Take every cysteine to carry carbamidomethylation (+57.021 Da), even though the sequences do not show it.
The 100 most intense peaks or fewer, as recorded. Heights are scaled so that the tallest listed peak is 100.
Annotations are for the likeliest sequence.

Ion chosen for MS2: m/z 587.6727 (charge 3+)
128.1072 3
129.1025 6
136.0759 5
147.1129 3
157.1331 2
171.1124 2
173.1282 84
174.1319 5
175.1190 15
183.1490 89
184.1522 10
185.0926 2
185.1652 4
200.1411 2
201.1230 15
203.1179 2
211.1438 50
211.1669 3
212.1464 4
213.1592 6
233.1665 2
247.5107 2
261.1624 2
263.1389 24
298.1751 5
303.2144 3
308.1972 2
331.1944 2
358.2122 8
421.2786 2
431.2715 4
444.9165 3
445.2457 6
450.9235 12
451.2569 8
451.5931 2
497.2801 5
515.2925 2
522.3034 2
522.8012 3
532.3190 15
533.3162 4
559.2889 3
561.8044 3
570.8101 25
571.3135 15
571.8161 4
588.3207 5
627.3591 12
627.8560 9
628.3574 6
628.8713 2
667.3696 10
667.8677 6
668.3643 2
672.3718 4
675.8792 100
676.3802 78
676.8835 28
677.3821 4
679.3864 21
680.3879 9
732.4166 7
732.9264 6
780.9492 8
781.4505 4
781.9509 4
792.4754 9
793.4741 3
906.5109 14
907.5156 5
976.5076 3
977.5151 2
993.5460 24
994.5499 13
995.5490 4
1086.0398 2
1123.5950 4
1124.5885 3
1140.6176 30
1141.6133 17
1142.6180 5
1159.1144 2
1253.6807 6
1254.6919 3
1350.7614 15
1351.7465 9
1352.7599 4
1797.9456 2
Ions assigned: 173.1282 (a2), 174.1319 (a2 M+1), 175.1190 (y1), 183.1490 (internal LP-CO), 184.1522 (internal LP-CO M+1), 201.1230 (b2), 211.1438 (internal LP), 212.1464 (internal LP M+1), 298.1751 (b3), 303.2144 (y2), 308.1972 (internal PLP), 331.1944 (y5-H2O++), 358.2122 (internal PLF), 421.2786 (internal LPLP), 431.2715 (y3), 445.2457 (y7-NH3++), 497.2801 (y8++), 515.2925 (y4-NH3), 532.3190 (y4), 559.2889 (internal PLFSN), 561.8044 (y9-H2O++), 570.8101 (y9++), 571.3135 (y9++ M+1), 571.8161 (y9++ M+2), 627.3591 (y10++), 627.8560 (y10++ M+1), 628.3574 (y10++ M+2), 667.3696 (y11-NH3++), 667.8677 (y11-NH3++ M+1), 668.3643 (y11-NH3++ M+2), 672.3718 (internal PLFSNL), 675.8792 (y11++), 676.3802 (y11++ M+1), 676.8835 (y11++ M+2), 677.3821 (y11++ M+3), 679.3864 (y5), 680.3879 (y5 M+1), 732.4166 (y12++), 780.9492 (y13++), 781.4505 (y13++ M+1), 781.9509 (y13++ M+2), 792.4754 (y6), 793.4741 (y6 M+1), 906.5109 (y7), 907.5156 (y7 M+1), 976.5076 (y8-NH3), 977.5151 (y8-NH3 M+1), 993.5460 (y8), 994.5499 (y8 M+1), 995.5490 (y8 M+2), 1123.5950 (y9-NH3), 1124.5885 (y9-NH3 M+1), 1140.6176 (y9), 1141.6133 (y9 M+1), 1142.6180 (y9 M+2), 1253.6807 (y10), 1254.6919 (y10 M+1), 1350.7614 (y11)
Candidate sequences:
1. SLPLPLFSNLFTQKR	99%
Modified residues: none; Elemental formula: C83H133N21O21; Precursor error: -1.3 ppm; Intensity explained: 86%; Bond coverage: 13 of 14; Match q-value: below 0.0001; Protein match: Acyl-CoA dehydrogenase (BATR1942_02810, A0ABM5LUK9); Taxon: Bacillus atrophaeus; Order not fixed by the main ion series: S1-L2

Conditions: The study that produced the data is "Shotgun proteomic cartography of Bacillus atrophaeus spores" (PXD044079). Origin (species): Bacillus atrophaeus ATCC 9372. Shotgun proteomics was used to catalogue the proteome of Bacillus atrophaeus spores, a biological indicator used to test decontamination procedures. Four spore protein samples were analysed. Experimental condition: strain: ATCC 9372; material: spores; extract: SDS-PAGE single band, trypsin digest. Peptides were generated by digestion with trypsin. Data were collected on Q Exactive HF.